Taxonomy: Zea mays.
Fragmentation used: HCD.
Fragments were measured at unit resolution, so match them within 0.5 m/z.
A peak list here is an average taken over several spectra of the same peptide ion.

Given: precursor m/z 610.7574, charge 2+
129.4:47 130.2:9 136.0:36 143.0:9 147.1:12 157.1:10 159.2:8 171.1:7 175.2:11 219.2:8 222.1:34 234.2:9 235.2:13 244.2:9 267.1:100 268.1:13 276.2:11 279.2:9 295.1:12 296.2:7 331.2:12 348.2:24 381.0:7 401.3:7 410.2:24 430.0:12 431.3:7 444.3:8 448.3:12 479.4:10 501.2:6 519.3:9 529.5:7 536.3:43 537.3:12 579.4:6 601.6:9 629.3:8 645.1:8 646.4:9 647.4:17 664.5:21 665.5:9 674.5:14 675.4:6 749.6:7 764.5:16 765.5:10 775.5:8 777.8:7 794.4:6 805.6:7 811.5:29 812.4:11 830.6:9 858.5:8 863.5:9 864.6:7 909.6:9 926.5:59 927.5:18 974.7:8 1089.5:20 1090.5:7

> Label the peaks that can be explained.
147.1 [y1] | 234.2 [y2] | 348.2 [y3] | 479.4 [y4] | 536.3 [y5] | 811.5 [y7] | 926.5 [y8] | 1089.5 [y9] | 295.1 [b2] | 410.2 [b3] | 331.2 [y3-NH3] | 519.3 [y5-NH3] | 646.4 [y6-H2O] | 647.4 [y6-NH3] | 794.4 [y7-NH3] | 267.1 [a2] | 136.0 [Y immonium] | 537.3 [y5 isotope] | 812.4 [y7 isotope] | 927.5 [y8 isotope] | 1090.5 [y9 isotope]

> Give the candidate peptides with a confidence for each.
  MYDFQGMNSK (confidence 99%)

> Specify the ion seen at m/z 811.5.
m/z: 811.5 | Ion: y7 | Description: the last 7 residues (FQGMNSK), charge 1+

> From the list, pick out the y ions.
y1, y2, y3, y4, y5, y7, y8 and y9.